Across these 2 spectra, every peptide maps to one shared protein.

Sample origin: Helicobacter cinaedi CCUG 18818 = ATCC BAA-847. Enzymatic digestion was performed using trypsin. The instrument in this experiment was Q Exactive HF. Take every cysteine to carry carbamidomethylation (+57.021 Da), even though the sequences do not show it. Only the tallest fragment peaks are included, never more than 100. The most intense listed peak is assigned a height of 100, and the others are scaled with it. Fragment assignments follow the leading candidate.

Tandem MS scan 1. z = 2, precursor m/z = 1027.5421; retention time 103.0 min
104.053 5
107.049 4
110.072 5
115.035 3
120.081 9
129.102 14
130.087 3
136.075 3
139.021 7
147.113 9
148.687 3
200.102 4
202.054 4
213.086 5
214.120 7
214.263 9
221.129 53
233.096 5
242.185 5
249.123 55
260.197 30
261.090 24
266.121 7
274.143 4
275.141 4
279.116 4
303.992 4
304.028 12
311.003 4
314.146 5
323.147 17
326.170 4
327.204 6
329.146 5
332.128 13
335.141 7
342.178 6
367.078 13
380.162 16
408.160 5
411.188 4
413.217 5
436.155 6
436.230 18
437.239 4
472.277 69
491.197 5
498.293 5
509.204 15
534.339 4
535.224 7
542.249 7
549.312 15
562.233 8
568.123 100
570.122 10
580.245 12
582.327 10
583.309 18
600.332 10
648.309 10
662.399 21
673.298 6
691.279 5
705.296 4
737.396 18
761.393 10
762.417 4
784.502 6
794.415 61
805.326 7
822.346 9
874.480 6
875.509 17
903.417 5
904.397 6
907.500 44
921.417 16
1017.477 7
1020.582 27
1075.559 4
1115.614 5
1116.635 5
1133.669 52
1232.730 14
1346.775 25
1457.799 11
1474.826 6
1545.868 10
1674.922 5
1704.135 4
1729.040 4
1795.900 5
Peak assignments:
| m/z | ion |
|---|---|
| 104.05 | immonium M |
| 110.07 | immonium H |
| 120.08 | immonium F |
| 129.10 | y1-H2O |
| 130.09 | y1-NH3 |
| 147.11 | y1 |
| 200.10 | internal AQ |
| 213.09 | internal PD |
| 214.12 | internal NV |
| 221.13 | a2 |
| 233.10 | internal ME-CO |
| 242.19 | y2-H2O |
| 249.12 | b2 |
| 260.20 | y2 |
| 261.09 | internal ME |
| 279.12 | internal FM |
| 314.15 | internal AQN |
| 323.15 | internal GHQ |
| 326.17 | internal PDL |
| 327.20 | internal NVL |
| 329.15 | internal EAQ |
| 332.13 | internal MEA |
| 342.18 | internal QNV |
| 380.16 | b3 |
| 408.16 | internal FME |
| 413.22 | internal AQNV |
| 436.23 | internal IGHQ |
| 472.28 | y4 |
| 491.20 | b4-H2O |
| 509.20 | b4 |
| 562.23 | b5-H2O |
| 580.25 | b5 |
| 582.33 | y5-H2O |
| 583.31 | y5-NH3 |
| 600.33 | y5 |
| 691.28 | b6-NH3 |
| 737.40 | y6 |
| 794.42 | y7 |
| 805.33 | b7-NH3 |
| 822.35 | b7 |
| 904.40 | b8-NH3 |
| 907.50 | y8 |
| 921.42 | b8 |
| 1017.48 | b9-NH3 |
| 1020.58 | y9 |
| 1116.64 | y10-NH3 |
| 1133.67 | y10 |
| 1232.73 | y11 |
| 1346.78 | y12 |
| 1457.80 | y13-NH3 |
| 1474.83 | y13 |
| 1545.87 | y14 |
| 1674.92 | y15 |
Candidate: TFMEAQNVLIIGHQPDLK [confident]

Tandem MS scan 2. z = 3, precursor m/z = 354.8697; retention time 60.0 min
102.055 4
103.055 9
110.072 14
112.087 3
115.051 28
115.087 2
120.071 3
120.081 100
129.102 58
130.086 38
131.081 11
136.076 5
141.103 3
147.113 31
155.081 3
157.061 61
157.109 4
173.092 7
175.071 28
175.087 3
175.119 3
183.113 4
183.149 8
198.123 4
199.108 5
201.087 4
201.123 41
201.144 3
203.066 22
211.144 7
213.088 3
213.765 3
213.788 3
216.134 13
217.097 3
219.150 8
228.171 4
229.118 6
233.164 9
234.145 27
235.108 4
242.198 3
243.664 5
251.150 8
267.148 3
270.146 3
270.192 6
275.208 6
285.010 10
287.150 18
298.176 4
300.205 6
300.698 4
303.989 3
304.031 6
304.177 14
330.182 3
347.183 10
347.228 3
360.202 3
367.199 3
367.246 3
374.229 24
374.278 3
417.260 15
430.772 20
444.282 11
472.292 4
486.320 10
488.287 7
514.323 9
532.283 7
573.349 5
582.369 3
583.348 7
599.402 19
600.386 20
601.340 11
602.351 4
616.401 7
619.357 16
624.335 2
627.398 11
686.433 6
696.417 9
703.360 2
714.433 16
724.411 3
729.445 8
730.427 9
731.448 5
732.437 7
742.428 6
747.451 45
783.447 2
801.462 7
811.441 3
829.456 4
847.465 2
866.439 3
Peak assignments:
| m/z | ion |
|---|---|
| 112.09 | immonium R-NH3 |
| 120.08 | immonium F |
| 129.10 | y1-H2O |
| 130.09 | y1-NH3 |
| 147.11 | y1 |
| 175.07 | a2 |
| 203.07 | b2 |
| 216.13 | y2-H2O |
| 234.15 | y2 |
| 298.18 | internal PLS |
| 300.70 | y5 2+ |
| 347.23 | y3 |
| 367.25 | internal RPL |
| 374.23 | y6 2+ |
| 417.26 | internal LFR |
| 430.77 | y7 2+ |
| 444.28 | y4 |
| 488.29 | y8 2+ |
| 582.37 | y5-H2O |
| 600.39 | y5 |
| 729.45 | y6-H2O |
| 730.43 | y6-NH3 |
| 747.45 | y6 |
| 801.46 | a7 |
| 811.44 | b7-H2O |
| 829.46 | b7 |
Candidate: SDLFRPLSK [confident]

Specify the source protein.
Phosphoglycerate mutase family protein (sixA, A0AAI8MPL3).

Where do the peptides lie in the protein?
SDLFRPLSK (27-35), TFMEAQNVLIIGHQPDLK (104-121).

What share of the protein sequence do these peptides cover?
Of the 177 residues in the protein, the peptides cover 27, or 15%.